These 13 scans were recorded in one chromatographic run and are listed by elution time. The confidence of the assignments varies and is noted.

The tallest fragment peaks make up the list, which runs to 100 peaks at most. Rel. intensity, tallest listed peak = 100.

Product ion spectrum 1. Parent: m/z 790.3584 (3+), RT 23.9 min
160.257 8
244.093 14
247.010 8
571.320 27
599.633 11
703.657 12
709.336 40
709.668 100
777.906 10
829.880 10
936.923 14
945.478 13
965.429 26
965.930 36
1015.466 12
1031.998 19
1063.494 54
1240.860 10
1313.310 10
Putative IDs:
#1 NEPVGSQASC[+57.0215]HQEGM[+15.9949]AVPIGER	tentative
Fragment matches:
* 244.093 = b2
* 571.320 = y5
* 936.923 = y17++
* 945.478 = y9
* 965.429 = y18++
* 965.930 = y18++ isotope
* 1063.494 = y20++

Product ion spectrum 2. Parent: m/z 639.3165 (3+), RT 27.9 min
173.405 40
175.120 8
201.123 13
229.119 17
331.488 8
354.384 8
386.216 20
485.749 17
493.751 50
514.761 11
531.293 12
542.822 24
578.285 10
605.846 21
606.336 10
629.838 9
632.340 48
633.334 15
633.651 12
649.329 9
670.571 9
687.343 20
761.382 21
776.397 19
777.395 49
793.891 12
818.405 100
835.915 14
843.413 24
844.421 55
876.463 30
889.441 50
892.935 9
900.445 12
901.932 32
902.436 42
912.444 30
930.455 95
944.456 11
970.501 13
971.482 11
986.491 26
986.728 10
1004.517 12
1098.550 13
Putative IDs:
#1 LDTERLDSPAGETNQ[+0.9840]LR	tentative
#2 LDTERLDSPAGETN[+0.9840]QLR	tentative
The site of the modification is ambiguous.
Fragment matches (first sequence):
* 175.120 = y1
* 201.123 = a2
* 229.119 = b2
* 493.751 = y9++
* 531.293 = y4
* 578.285 = b11++
* 632.340 = y5
* 633.651 = p-NH3+++
* 761.382 = y6
* 793.891 = y14++
* 818.405 = y7
* 835.915 = y15-NH3++
* 844.421 = y15++
* 889.441 = y8
* 892.935 = y16-H2O++
* 901.932 = y16++
* 902.436 = y16++ isotope
* 912.444 = b8-H2O
* 930.455 = b8
* 986.491 = y9
* 1098.550 = b10

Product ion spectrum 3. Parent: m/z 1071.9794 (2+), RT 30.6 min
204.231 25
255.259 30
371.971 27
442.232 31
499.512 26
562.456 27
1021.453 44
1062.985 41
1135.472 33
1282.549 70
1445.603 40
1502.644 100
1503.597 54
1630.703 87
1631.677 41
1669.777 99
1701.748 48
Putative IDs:
#1 AAEGIAGAGYFNAGQ[+0.9840]DC[+57.0215]TAAAR	fair
Fragment matches:
* 442.232 = b5
* 1021.453 = y10
* 1062.985 = p-H2O++
* 1135.472 = y11
* 1282.549 = y12
* 1445.603 = y13
* 1502.644 = y14
* 1630.703 = y16
* 1701.748 = y17

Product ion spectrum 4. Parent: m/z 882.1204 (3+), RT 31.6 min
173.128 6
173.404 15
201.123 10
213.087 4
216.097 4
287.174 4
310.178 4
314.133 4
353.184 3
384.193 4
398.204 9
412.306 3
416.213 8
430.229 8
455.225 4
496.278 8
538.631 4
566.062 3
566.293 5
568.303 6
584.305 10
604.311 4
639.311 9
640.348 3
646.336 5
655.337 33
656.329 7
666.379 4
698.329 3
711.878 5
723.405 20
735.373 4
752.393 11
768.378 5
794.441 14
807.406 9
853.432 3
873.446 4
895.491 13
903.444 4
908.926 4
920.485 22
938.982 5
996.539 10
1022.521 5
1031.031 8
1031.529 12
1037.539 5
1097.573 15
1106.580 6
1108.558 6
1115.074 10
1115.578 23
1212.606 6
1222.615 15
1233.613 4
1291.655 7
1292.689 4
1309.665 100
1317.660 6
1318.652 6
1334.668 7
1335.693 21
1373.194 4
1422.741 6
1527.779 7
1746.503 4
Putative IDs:
#1 SLSQPAPSPTAANLPDTTTAGAVSVYK	firm
Backbone bonds with an ion: 15 of 26
Residues whose order the peaks leave open: S1-L2, S3-Q4, P5-A6, P7-S8, P9-A12, D16-T17, A22-V23, S24-V25, Y26-K27
Fragment matches:
* 173.128 = a2
* 201.123 = b2
* 213.087 = int(PD)
* 216.097 = int(SQ)
* 310.178 = y2
* 314.133 = int(PDT)
* 353.184 = int(PAPS)
* 398.204 = b4-H2O
* 416.213 = b4
* 455.225 = int(PTAAN)
* 496.278 = y4
* 566.293 = b6-H2O
* 584.305 = b6
* 646.336 = y13-H2O++
* 655.337 = y13++
* 666.379 = y6
* 711.878 = y14++
* 723.405 = y7
* 794.441 = y8
* 895.491 = y9
* 938.982 = y19++
* 996.539 = y10
* 1022.521 = y21-NH3++
* 1031.031 = y21++
* 1031.529 = y21++ isotope
* 1108.558 = b12
* 1115.074 = y23++
* 1115.578 = y23++ isotope
* 1212.606 = y12
* 1222.615 = b13
* 1291.655 = y13-H2O
* 1309.665 = y13
* 1335.693 = b14
* 1422.741 = y14

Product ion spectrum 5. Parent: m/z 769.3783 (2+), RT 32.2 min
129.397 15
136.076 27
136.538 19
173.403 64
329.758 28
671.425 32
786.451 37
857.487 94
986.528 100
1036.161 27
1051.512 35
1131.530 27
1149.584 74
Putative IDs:
#1 ATDTYEADALLQAR	good
Backbone bonds with an ion: 5 of 13
Residues whose order the peaks leave open: A1-T4, A9-R14
Fragment matches:
* 136.076 = imm. Y
* 671.425 = y6
* 786.451 = y7
* 857.487 = y8
* 986.528 = y9
* 1149.584 = y10

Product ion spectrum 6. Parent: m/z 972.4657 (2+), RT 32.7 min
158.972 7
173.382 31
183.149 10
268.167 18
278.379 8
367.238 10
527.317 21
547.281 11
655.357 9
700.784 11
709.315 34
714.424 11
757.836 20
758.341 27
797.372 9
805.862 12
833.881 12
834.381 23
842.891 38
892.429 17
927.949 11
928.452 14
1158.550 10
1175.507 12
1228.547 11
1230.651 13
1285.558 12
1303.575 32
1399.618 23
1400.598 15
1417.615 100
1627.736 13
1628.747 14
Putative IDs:
#1 EWTVGSHGGTYGANPIGVAA	good
Backbone bonds with an ion: 9 of 19
Residues whose order the peaks leave open: E1-H7, G8-Y11, G12-A13
Fragment matches:
* 268.167 = int(PIG)
* 527.317 = y6
* 700.784 = b14-NH3++
* 709.315 = b14++
* 757.836 = b15++
* 758.341 = b15++ isotope
* 797.372 = b7
* 805.862 = b16-NH3++
* 833.881 = b17-H2O++
* 834.381 = b17-NH3++
* 842.891 = b17++
* 892.429 = b18++
* 927.949 = b19++
* 928.452 = b19++ isotope
* 1175.507 = b11
* 1285.558 = b13-H2O
* 1303.575 = b13
* 1399.618 = b14-H2O
* 1400.598 = b14-NH3
* 1417.615 = b14
* 1627.736 = b16
* 1628.747 = b16 isotope

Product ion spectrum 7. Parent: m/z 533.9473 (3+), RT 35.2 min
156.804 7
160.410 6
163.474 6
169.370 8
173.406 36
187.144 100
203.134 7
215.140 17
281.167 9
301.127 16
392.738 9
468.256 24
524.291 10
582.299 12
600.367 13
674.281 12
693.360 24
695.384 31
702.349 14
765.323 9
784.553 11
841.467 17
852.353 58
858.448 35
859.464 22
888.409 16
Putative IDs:
#1 TIGGWNLYINPHSK	good
Backbone bonds with an ion: 5 of 13
Residues whose order the peaks leave open: T1-I2, G3-L7, P11-K14
Fragment matches:
* 187.144 = a2
* 215.140 = b2
* 301.127 = int(WN)
* 468.256 = y4
* 582.299 = y5
* 693.360 = y12++
* 695.384 = y6
* 858.448 = y7

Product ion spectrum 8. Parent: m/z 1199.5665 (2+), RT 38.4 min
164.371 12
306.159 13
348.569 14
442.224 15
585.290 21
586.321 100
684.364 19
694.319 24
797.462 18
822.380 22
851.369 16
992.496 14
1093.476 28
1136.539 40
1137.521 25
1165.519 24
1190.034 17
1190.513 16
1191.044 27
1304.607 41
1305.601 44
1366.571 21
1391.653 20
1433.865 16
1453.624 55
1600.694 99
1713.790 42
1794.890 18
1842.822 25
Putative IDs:
#1 LVDAGVEIFSDDGSGIQDSSVMR at M+1	good
Backbone bonds with an ion: 9 of 22
Residues whose order the peaks leave open: L1-V6, S10-D12, G13-S14, G15-I16, D18-V21, M22-R23
Fragment matches:
* 306.159 = y2
* 684.364 = b7
* 694.319 = y6
* 822.380 = y7
* 992.496 = y9
* 1136.539 = y11
* 1453.624 = y14
* 1600.694 = y15
* 1713.790 = y16
* 1842.822 = y17

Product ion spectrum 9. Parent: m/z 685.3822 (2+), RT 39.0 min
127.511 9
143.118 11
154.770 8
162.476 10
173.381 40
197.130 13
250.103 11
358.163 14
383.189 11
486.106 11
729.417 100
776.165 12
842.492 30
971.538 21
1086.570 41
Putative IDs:
#1 GLLDELPVADVTK	good
Backbone bonds with an ion: 4 of 12
Residues whose order the peaks leave open: G1-L3, P7-K13
Fragment matches:
* 143.118 = a2
* 197.130 = int(PV)
* 358.163 = int(LDE)
* 729.417 = y7
* 842.492 = y8
* 971.538 = y9
* 1086.570 = y10

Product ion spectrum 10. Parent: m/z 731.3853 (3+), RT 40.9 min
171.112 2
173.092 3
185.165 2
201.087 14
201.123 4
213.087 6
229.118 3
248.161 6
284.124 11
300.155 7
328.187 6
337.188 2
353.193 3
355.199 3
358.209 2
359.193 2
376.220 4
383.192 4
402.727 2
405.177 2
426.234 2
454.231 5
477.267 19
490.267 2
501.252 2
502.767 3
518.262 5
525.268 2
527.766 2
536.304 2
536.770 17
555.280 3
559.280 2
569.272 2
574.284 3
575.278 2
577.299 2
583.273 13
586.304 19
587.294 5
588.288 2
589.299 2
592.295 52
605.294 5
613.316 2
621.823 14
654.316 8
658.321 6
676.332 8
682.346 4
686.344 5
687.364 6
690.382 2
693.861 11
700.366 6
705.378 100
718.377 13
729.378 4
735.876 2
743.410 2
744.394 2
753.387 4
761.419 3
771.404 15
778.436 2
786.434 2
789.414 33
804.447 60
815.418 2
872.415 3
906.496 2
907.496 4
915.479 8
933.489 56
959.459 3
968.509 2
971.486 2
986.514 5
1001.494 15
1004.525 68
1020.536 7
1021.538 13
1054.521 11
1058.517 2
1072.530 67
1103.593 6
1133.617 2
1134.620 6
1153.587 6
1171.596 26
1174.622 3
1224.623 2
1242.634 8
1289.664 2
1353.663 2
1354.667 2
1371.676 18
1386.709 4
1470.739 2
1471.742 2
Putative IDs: no peptide assigned

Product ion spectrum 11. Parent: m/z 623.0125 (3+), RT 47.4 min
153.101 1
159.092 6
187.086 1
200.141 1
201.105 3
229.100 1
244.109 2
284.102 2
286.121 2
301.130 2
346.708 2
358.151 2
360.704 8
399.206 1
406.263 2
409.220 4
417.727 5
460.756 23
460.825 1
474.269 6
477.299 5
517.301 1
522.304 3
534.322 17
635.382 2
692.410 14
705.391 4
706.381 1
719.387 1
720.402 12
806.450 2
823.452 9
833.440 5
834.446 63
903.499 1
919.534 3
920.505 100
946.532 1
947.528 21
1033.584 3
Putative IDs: none found

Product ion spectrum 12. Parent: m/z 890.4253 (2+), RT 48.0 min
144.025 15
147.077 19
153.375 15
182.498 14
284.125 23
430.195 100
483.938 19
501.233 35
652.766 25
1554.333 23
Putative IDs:
#1 TGAFEVIDELGFAPDAQ	tentative
Fragment matches:
* 147.077 = y1
* 284.125 = int(APD)
* 430.195 = y4
* 501.233 = y5

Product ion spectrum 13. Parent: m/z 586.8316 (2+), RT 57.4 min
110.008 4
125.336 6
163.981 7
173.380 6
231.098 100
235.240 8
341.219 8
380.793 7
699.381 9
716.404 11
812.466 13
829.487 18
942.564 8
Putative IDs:
#1 FLDLLNLLPD	fair
Fragment matches:
* 231.098 = y2
* 341.219 = int(LLN)
* 699.381 = b6-NH3
* 716.404 = b6
* 812.466 = b7-NH3
* 829.487 = b7
* 942.564 = b8

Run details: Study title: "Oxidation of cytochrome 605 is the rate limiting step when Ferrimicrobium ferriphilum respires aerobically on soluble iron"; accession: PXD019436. The sample was obtained from Ferrimicrobium acidiphilum DSM 19497. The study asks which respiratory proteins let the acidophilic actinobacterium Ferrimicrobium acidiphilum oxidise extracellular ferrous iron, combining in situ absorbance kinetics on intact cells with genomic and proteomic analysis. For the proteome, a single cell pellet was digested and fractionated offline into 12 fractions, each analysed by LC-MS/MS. Recorded for this sample: strain: DSM 19497; material: cells. Digestion protease: trypsin. How were the spectra acquired? On Orbitrap Fusion, using HCD.